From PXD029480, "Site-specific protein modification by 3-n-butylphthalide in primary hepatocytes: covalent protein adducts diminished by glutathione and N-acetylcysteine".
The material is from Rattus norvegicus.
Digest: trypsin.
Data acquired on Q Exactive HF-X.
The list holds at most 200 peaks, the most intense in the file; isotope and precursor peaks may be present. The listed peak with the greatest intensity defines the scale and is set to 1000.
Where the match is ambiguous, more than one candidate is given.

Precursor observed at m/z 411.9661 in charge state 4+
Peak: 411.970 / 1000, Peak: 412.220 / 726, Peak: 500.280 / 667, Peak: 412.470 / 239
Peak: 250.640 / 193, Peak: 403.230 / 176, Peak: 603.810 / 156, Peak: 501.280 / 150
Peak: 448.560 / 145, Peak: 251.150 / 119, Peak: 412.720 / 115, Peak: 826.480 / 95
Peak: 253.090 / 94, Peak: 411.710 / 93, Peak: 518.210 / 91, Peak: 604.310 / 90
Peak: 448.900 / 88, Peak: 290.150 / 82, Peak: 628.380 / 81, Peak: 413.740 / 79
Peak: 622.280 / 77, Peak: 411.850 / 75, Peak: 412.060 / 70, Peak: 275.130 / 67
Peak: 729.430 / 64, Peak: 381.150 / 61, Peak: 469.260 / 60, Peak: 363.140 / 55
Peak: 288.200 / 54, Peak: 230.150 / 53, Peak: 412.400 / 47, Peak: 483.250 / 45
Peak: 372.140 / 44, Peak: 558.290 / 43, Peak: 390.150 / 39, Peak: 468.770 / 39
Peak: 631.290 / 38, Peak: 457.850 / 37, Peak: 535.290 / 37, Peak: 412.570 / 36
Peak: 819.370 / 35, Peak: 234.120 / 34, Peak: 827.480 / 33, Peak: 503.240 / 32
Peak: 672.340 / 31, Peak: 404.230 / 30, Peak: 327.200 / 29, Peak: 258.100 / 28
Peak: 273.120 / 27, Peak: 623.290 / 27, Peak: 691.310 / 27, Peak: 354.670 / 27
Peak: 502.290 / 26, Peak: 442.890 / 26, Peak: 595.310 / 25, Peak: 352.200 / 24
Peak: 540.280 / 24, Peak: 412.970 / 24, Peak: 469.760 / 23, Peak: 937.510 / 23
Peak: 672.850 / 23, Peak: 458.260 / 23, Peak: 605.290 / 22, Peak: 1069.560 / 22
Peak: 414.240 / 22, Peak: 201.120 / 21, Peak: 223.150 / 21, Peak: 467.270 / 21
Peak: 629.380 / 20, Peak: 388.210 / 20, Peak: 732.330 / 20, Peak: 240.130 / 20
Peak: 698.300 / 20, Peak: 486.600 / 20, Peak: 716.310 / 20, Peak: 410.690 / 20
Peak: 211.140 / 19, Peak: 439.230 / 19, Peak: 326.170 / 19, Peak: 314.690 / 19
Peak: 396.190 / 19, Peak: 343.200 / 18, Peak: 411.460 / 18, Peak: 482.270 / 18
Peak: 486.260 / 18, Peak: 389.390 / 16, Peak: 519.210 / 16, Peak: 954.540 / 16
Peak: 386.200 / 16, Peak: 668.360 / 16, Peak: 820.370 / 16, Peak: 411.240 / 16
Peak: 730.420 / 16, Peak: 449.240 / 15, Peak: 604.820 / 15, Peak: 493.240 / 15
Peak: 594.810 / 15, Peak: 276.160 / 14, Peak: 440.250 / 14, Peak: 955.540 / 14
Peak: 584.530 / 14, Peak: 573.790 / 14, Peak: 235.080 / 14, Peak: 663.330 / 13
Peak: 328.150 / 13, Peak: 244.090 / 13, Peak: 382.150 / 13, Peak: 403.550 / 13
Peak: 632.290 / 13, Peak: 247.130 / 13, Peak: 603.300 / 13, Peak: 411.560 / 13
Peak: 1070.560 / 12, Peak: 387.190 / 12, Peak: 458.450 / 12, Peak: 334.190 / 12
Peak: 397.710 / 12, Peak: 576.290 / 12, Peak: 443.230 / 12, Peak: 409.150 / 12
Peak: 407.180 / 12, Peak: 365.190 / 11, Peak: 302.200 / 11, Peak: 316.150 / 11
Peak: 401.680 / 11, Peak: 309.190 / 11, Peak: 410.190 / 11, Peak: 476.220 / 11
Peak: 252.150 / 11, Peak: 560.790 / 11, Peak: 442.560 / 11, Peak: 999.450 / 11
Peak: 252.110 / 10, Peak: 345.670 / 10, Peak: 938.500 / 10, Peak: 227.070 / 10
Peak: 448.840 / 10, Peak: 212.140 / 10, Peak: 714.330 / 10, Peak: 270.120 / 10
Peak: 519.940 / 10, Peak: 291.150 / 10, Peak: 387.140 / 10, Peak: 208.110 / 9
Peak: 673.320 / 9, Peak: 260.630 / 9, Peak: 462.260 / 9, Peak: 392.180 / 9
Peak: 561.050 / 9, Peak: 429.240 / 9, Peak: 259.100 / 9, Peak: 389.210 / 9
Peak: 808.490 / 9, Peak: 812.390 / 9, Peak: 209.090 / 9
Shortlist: {"STIHHDQPTKPLDR": "99%"}
Modified residues: none; Calculated mass: 1643.8380 Da; Intensity explained: 45%; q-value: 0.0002; Neutral mass: 1643.835 Da; Cleavage: one end was not made by the enzyme; Order taken from the database: D13-R14
Peak labels: 212.140 is int(TK-H2O), 230.150 is int(TK), 244.090 is int(DQ), 250.640 is y(4)^2+, 251.150 is int(IH), 253.090 is int(HD), 273.120 is y(2)-NH3, 276.160 is y(7)^3+, 290.150 is y(2), 309.190 is int(PTK-H2O), 314.690 is y(5)^2+, 326.170 is int(PLD), 327.200 is int(PTK), 352.200 is int(TIH), 381.150 is int(HDQ), 382.150 is int(HDQ) iso1, 386.200 is y(3)-NH3, 388.210 is int(IHH), 389.210 is int(IHH) iso1, 390.150 is int(HHD), 401.680 is b(7)-NH3^2+, 403.230 is y(3), 404.230 is y(3) iso1, 410.190 is b(7)^2+, 413.740 is y(7)^2+, 414.240 is y(7)^2+ iso1, 439.230 is b(4), 448.560 is y(11)^3+, 468.770 is y(8)-H2O^2+, 469.260 is y(8)-NH3^2+, 469.760 is y(8)-NH3^2+ iso1, 482.270 is y(4)-H2O, 483.250 is y(4)-NH3, 486.260 is y(12)^3+, 500.280 is y(4), 501.280 is y(4) iso1, 518.210 is int(HHDQ), 519.210 is int(HHDQ) iso1, 519.940 is y(13)^3+, 535.290 is y(9)^2+, 576.290 is b(5), 594.810 is y(10)-H2O^2+, 595.310 is y(10)-NH3^2+, 603.810 is y(10)^2+, 604.310 is y(10)^2+ iso1, 628.380 is y(5), 629.380 is y(5) iso1, 663.330 is y(11)-H2O^2+, 672.340 is y(11)^2+, 691.310 is b(6), 729.430 is y(6), 819.370 is b(7), 820.370 is b(7) iso1, 826.480 is y(7), 827.480 is y(7) iso1, 937.510 is y(8)-NH3, 954.540 is y(8), 955.540 is y(8) iso1, 999.450 is b(9)-H2O, 1069.560 is y(9), 1070.560 is y(9) iso1